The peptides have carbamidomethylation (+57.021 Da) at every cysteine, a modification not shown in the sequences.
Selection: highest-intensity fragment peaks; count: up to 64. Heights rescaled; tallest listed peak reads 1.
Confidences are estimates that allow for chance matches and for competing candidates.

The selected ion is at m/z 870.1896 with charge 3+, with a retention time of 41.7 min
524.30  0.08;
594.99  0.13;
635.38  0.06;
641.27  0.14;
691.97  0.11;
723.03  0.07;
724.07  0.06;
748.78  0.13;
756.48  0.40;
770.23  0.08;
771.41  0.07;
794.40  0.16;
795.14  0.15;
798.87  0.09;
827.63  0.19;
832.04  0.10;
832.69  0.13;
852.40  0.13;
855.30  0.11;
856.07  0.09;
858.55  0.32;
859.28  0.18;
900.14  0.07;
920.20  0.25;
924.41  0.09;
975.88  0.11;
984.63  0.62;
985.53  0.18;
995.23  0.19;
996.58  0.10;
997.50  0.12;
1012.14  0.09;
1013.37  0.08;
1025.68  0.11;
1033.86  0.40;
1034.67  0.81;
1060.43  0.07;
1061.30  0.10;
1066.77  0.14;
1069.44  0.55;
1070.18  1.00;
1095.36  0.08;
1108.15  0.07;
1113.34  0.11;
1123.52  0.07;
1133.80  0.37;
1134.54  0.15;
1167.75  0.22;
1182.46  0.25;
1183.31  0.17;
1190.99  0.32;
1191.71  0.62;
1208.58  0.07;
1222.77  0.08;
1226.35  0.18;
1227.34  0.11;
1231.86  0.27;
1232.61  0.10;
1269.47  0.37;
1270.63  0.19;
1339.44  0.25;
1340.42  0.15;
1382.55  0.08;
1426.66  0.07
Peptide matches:
1. NLDKAVEELTLISGQKPVITLAKK (confidence 99%)
Mass error: +9.9 ppm | Share of listed intensity explained: 54% | Bond coverage: 16 of 23 | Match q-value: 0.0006 | Protein match: Large ribosomal subunit protein uL5 (rplE, A0A2T5IP92) | Species: Trichococcus patagoniensis | Residues the ladder does not order: G14-Q15, K16-A22
Fragment ions: 997.50 [y9], 1182.46 [y11], 1269.47 [y12], 635.38 [y12++], 1382.55 [y13], 691.97 [y13++], 748.78 [y14++], 798.87 [y15++], 855.30 [y16++], 920.20 [y17++], 984.63 [y18++], 1033.86 [y19++], 1069.44 [y20++], 1133.80 [y21++], 1190.99 [y22++], 794.40 [y22+++], 832.04 [y23+++], 641.27 [b6], 770.23 [b7], 1012.14 [b9], 1113.34 [b10], 1226.35 [b11], 1339.44 [b12], 1426.66 [b13], 1167.75 [b22++], 1231.86 [b23++], 852.40 [y8-NH3], 1060.43 [y20-H2O++], 995.23 [b9-NH3], 1095.36 [b10-H2O], 1208.58 [b11-H2O], 1183.31 [y11 iso1], 1227.34 [b11 iso1], 1270.63 [y12 iso1], 1340.42 [b12 iso1]

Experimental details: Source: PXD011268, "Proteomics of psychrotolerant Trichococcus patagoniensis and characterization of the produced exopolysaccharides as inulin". Sample from Trichococcus patagoniensis. Recorded for this sample: strain: DSM 18806T; material: cells; treatment: growth at 0 °C; extract: French press lysate, in-gel tryptic digest; fraction: gel slice d. Digestion enzyme: trypsin. Spectra were recorded on LTQ Orbitrap using CID fragmentation. Fragment tolerance: 0.5 m/z.